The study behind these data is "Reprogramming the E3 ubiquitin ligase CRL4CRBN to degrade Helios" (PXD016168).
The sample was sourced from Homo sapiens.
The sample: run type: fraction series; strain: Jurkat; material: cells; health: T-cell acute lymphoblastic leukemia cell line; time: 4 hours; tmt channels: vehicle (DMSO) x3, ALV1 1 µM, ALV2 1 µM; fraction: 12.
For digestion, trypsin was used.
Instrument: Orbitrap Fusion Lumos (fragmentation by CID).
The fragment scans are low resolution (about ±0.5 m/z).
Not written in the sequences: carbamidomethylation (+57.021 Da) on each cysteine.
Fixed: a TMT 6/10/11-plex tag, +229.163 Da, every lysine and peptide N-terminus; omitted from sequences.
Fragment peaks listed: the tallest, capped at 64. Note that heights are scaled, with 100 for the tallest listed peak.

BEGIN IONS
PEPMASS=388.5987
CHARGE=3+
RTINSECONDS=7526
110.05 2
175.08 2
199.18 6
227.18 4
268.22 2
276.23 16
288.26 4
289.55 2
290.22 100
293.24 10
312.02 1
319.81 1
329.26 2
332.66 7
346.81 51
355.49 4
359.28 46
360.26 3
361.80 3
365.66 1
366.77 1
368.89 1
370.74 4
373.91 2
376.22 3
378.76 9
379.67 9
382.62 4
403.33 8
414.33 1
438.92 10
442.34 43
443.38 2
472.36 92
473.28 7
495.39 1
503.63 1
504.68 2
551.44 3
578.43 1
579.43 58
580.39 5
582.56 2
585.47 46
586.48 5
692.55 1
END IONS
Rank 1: VLHLLALR (confidence 0.99)
Modified residues: only the fixed ones | Chemical formula: C52[13C]4H99N14[15N]O11 | Explained intensity: 85% | Cleavages seen: 7 of 7 | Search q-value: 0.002 | Source protein: RNA polymerase II elongation factor ELL (ELL, P55199) | Location: 211-218 | Organism: Homo sapiens | Measured neutral mass: 1162.774 Da
Fragment ions: 175.08 -> y1, 288.26 -> y2, 290.22 -> b3^2+, 293.24 -> y5^2+, 329.26 -> b1, 346.81 -> b4^2+, 359.28 -> y3, 360.26 -> y3 isotope, 361.80 -> y6^2+, 403.33 -> b5^2+, 438.92 -> b6^2+, 442.34 -> b2, 443.38 -> b2 isotope, 472.36 -> y4, 473.28 -> y4 isotope, 551.44 -> a3, 579.43 -> b3, 580.39 -> b3 isotope, 585.47 -> y5, 586.48 -> y5 isotope, 692.55 -> b4